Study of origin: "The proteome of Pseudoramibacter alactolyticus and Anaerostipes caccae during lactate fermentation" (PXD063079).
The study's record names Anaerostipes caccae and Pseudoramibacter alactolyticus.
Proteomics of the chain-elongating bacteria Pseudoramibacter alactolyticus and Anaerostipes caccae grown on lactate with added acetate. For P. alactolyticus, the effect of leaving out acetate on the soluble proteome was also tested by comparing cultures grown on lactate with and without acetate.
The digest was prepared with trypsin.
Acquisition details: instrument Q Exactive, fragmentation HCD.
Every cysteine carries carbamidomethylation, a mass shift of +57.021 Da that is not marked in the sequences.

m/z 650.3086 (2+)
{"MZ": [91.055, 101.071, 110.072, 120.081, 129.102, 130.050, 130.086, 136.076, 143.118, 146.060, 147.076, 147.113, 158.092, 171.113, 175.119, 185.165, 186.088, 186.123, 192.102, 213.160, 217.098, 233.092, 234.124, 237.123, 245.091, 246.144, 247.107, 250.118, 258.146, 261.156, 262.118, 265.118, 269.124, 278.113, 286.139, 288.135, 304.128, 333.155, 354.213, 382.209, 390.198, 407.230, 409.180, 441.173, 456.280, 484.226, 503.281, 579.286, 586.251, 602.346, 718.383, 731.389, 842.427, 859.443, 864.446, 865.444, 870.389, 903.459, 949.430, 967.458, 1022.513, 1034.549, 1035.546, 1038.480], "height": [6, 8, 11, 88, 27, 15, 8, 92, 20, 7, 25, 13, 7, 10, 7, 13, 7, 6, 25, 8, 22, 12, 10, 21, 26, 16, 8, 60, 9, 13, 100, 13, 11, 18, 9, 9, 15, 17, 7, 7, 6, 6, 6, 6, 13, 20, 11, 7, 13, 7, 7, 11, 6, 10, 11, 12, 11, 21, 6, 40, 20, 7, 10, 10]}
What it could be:
#1 FNAPGNIM[Oxidation]YEK	very strong
Chemical formula: C58H86N14O18S
Calculated mass: 1298.5965 Da
Precursor error: +4.7 ppm
Share of listed intensity explained: 50%
Protein: FAD dependent oxidoreductase (HMP0721_2298, E6MJW3)
Order taken from the database: F1-N2, G5-I7, M8-E10
Matched peaks:
  262.118 b2
  136.076 immonium Y
  120.081 immonium F
  967.458 y8
  129.102 y1-H2O
  245.091 b2-NH3
  903.459 y8-CH4SO
  484.226 y8++
  333.155 b3
  586.251 y4
  147.113 y1
  269.124 int PGN
  870.389 y7
  1038.480 y9
  234.124 a2
  258.146 y2-H2O
  130.086 y1-NH3
  382.209 int PGNI
  158.092 int NA-CO
  186.088 int NA
  949.430 y8-H2O